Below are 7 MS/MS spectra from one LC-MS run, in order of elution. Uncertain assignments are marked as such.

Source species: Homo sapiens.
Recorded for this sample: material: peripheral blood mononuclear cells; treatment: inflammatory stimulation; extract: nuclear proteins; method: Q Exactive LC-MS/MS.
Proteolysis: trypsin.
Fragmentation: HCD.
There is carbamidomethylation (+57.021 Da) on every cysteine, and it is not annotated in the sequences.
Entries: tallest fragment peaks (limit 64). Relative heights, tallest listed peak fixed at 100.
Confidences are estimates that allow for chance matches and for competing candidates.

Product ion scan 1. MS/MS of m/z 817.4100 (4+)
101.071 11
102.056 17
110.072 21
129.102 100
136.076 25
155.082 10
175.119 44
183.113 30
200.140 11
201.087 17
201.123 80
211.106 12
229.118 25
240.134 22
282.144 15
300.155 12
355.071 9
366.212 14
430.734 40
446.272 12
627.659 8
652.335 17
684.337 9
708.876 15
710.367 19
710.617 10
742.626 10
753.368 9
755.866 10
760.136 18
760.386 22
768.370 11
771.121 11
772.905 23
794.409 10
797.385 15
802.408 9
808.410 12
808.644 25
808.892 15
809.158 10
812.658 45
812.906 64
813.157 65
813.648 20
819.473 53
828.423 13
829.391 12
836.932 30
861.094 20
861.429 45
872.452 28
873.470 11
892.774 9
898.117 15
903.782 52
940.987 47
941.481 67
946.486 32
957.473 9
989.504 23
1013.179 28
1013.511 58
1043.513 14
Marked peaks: 175.119: y1, 446.272: y4, 366.212: y6(2+), 430.734: y7(2+), 989.504: y8, 652.335: y12(2+), 708.876: y13(2+), 772.905: y14(2+), 836.932: y15(2+), 872.452: y16(2+), 940.987: y17(2+), 627.659: y17(3+), 794.409: y21(3+), 861.094: y23(3+), 903.782: y24(3+), 946.486: y25(3+), 1013.179: y27(3+), 760.136: y27(4+), 229.118: b2, 300.155: b3, 797.385: b14(2+), 1043.513: y9-NH3, 828.423: y15-NH3(2+), 211.106: b2-H2O, 282.144: b3-H2O, 684.337: b12-H2O(2+), 102.056: a1, 201.123: a2, 812.658: parent-H2O(4+), 812.906: parent-NH3(4+), 201.087: int. AE, 101.071: imm(Q), 110.072: imm(H), 760.386: y27(4+) iso1, 813.157: parent-NH3(4+) iso1, 861.429: y23(3+) iso1, 941.481: y17(2+) iso1, 1013.511: y27(3+) iso1
Call: EVAEKQEATRQDHAQQLATAAEEREASLR selected as M+1
Confidence in the match: fairly high, 90%
Other contenders: none found
Mods: none; Backbone bonds with an ion: 17 of 28; Organism: Homo sapiens; Residues whose order the peaks leave open: E1-V2, E7-A8, T9-D12, A18-A21, R24-E25, A26-L28

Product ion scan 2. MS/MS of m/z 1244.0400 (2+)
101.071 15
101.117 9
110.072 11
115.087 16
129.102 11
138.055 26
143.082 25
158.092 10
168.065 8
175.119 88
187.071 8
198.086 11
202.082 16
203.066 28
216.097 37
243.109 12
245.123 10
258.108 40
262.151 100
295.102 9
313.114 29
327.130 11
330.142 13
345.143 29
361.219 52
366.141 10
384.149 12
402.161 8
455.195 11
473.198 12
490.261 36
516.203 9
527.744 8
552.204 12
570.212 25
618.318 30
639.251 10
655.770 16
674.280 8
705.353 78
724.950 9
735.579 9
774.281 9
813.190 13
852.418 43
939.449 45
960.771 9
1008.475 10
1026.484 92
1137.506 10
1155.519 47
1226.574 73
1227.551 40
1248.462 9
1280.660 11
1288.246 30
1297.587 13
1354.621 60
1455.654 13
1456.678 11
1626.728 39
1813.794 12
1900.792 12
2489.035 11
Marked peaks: 175.119: y1, 262.151: y2, 361.219: y3, 490.261: y4, 618.318: y5, 705.353: y6, 852.418: y7, 939.449: y8, 1026.484: y9, 1155.519: y10, 1226.574: y11, 1297.587: y12, 1354.621: y13, 1455.654: y14, 1626.728: y16, 143.082: b2, 258.108: b3, 345.143: b4, 473.198: b5, 674.280: b7, 158.092: y1-NH3, 245.123: y2-NH3, 1008.475: y9-H2O, 1137.506: y10-H2O, 327.130: b4-H2O, 455.195: b5-H2O, 570.212: b6-NH3, 115.087: a2, 187.071: int. AD, 198.086: int. SQ-H2O, 202.082: int. NS, 203.066: int. DS, 216.097: int. SQ, 243.109: int. QN, 330.142: int. SQN, 402.161: int. ADSQ, 101.071: imm(Q)
Call: AADSQNSGEGNTGAAESSFSQEVSR selected as M+1
Confidence in the match: fairly high, 90%
Other contenders: none found
Mods: none; Backbone bonds with an ion: 20 of 24; Organism: Homo sapiens; Residues whose order the peaks leave open: N6-S7, G8-E9, G10-N11

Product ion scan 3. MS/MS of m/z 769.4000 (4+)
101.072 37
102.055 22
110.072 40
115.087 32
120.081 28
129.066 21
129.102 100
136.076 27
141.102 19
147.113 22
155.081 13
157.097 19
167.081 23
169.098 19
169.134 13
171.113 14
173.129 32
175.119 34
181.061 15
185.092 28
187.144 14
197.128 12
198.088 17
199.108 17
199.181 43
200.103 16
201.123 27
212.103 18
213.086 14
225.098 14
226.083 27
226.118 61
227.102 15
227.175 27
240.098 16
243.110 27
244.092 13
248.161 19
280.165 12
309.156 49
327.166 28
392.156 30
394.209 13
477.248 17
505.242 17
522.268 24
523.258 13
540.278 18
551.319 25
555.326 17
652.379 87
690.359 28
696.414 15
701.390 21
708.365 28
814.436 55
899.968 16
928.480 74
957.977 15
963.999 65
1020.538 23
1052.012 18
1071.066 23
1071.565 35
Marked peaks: 175.119: y1, 551.319: y10(2+), 701.390: y13(2+), 814.436: y15(2+), 899.968: y17(2+), 928.480: y18(2+), 963.999: y19(2+), 1020.538: y20(2+), 1071.066: y21(2+), 243.110: b2, 540.278: b5, 708.365: b7, 225.098: b2-H2O, 226.083: b2-NH3, 522.268: b5-H2O, 690.359: b7-H2O, 101.072: a1, 102.055: imm(E), 110.072: imm(H), 1071.565: y21(2+) iso1
Call: QNPSLPAPQ(deam)TLAGGNPETAQPHAGTLPRPR
Confidence in the match: medium, 75%
Other contenders: QNPSLPAPQTLAGGNPETAQPHAGTLPRPR selected as M+1 [very low, 10%]
Either deamidation, or the instrument picked a heavier isotope.
Organism: Homo sapiens

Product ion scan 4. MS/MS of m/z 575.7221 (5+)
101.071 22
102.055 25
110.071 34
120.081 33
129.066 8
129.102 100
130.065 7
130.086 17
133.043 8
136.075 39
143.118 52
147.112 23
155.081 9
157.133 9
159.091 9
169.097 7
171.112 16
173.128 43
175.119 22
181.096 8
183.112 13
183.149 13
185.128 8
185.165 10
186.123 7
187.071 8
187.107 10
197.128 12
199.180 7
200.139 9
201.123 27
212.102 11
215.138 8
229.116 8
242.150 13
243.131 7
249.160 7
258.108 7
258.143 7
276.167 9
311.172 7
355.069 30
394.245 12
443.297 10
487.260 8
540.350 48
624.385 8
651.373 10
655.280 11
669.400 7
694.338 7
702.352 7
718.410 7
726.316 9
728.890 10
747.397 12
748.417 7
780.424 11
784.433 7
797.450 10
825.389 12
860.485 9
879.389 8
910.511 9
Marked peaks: 147.112: y1, 443.297: y4, 540.350: y5, 669.400: y6, 797.450: y7, 784.433: y15(2+), 171.112: b2, 655.280: b6, 726.316: b7, 825.389: b8, 129.102: y1-H2O, 130.086: y1-NH3, 651.373: y6-H2O, 780.424: y7-NH3, 143.118: a2, 242.150: int. AAV, 394.245: int. PPAK, 101.071: imm(Q), 102.055: imm(E), 110.071: imm(H)
Call: AVEM(ox)HAAVIAAVKPLSSSSVLQEPPAKK
Confidence in the match: fairly high, 90%
Other contenders: none found
Mods: oxidation on M4; Precursor mass error: +2.0 ppm; Backbone bonds with an ion: 10 of 27; Organism: Homo sapiens; Residues whose order the peaks leave open: A1-V2, E3-A6, I9-K13, P14-L21, P25-K27

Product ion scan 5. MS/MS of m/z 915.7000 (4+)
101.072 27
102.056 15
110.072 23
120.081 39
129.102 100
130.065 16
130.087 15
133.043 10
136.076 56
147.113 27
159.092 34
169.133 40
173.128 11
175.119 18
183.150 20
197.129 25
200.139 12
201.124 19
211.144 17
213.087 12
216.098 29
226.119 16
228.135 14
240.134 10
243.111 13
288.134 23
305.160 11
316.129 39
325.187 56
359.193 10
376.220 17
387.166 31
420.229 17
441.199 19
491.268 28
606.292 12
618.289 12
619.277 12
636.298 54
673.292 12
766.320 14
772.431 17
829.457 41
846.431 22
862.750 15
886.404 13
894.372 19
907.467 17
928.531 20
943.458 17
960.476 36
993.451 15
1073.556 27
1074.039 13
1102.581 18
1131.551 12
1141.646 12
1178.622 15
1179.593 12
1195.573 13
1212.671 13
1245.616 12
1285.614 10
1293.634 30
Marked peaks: 147.113: y1, 420.229: y3, 491.268: y4, 606.292: y5, 766.320: y6, 894.372: y7, 993.451: y8, 1074.039: y17(2+), 1131.551: y18(2+), 1245.616: y20(2+), 636.298: b5, 846.431: b7, 960.476: b8, 1073.556: b9, 129.102: y1-H2O, 130.087: y1-NH3, 1285.614: y21-NH3(2+), 226.119: b2-NH3, 618.289: b5-H2O, 619.277: b5-NH3, 943.458: b8-NH3, 325.187: int. PLN, 441.199: int. PVED, 101.072: imm(Q), 102.056: imm(E), 133.043: imm(C(cam)), 136.076: imm(Y), 159.092: imm(W)
Call: KNTEYPLNLPVEDIQKRPDQ(deam)TWVQCDACLK
Confidence in the match: low, 40%
Other contenders: KNTEYPLNLPVEDIQ(deam)KRPDQTWVQCDACLK [very low, 30%]; KNTEYPLNLPVEDIQKRPDQTWVQCDACLK selected as M+1 [very low, 15%]
Organism: Homo sapiens

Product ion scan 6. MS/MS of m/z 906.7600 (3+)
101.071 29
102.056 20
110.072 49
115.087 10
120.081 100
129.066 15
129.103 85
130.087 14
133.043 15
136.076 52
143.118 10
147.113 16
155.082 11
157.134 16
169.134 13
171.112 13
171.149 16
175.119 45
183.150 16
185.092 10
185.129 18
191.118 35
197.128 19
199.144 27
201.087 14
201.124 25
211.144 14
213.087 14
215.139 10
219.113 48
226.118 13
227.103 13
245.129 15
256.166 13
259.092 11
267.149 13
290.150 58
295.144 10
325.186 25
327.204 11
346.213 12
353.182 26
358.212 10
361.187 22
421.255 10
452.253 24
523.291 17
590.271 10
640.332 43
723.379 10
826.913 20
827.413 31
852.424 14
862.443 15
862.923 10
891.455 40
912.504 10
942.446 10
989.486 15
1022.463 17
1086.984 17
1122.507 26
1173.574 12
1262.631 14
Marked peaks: 175.119: y1, 421.255: y3, 640.332: y10(2+), 826.913: y13(2+), 942.446: y15(2+), 1022.463: y16(2+), 1086.984: y17(2+), 1122.507: y18(2+), 219.113: b2, 290.150: b3, 361.187: b4, 1262.631: y10-NH3, 191.118: a2, 256.166: int. AAL, 327.204: int. AALA, 101.071: imm(Q), 102.056: imm(E), 120.081: imm(F), 133.043: imm(C(cam)), 136.076: imm(Y), 827.413: y13(2+) iso1
Call: AFAALAECCAPFEPGQRYQEFVR selected as M+1
Confidence in the match: fairly high, 90%
Other contenders: none found
Mods: only the fixed ones; Backbone bonds with an ion: 11 of 22; Organism: Homo sapiens; Residues whose order the peaks leave open: A1-F2, C9-A10, P11-E13, P14-E20, F21-V22

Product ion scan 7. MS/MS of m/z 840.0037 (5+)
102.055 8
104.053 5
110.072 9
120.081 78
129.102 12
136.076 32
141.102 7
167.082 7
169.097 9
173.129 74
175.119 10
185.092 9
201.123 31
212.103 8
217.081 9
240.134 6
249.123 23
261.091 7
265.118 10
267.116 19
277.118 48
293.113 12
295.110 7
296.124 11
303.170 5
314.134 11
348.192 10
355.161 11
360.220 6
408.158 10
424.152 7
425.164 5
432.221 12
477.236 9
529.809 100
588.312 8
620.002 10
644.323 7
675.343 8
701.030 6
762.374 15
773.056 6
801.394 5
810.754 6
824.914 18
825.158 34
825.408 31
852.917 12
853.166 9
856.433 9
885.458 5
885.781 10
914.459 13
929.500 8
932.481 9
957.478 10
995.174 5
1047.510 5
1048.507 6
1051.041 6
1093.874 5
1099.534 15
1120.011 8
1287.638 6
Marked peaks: 175.119: y1, 360.220: y5(2+), 529.809: y8(2+), 929.500: y15(2+), 620.002: y15(3+), 1051.041: y17(2+), 701.030: y17(3+), 773.056: y19(3+), 810.754: y20(3+), 856.433: y21(3+), 914.459: y23(3+), 957.478: y24(3+), 995.174: y25(3+), 1099.534: y28(3+), 201.123: b2, 348.192: b3, 477.236: b4, 173.129: a2, 167.082: int. PS-H2O, 185.092: int. PS, 217.081: int. SE, 249.123: int. FE-CO, 261.091: int. EM, 265.118: int. YE-CO, 267.116: int. MY-CO, 277.118: int. FE, 293.113: int. YE, 295.110: int. MY, 296.124: int. EPS-H2O, 314.134: int. EPS, 408.158: int. FEM, 424.152: int. EMY, 102.055: imm(E), 104.053: imm(M), 110.072: imm(H), 120.081: imm(F), 136.076: imm(Y)
Call: SIFEMYEPSELESSHLTDQDNEIRATDLPERFQLR
Confidence in the match: fairly high, 90%
Other contenders: none found
Mods: none; Precursor mass error: +0.4 ppm; Backbone bonds with an ion: 15 of 34; Organism: Homo sapiens; Residues whose order the peaks leave open: S1-I2, M5-E7, P8-E10, T17-D18, Q19-D20, N21-D27, L28-E30, R31-L34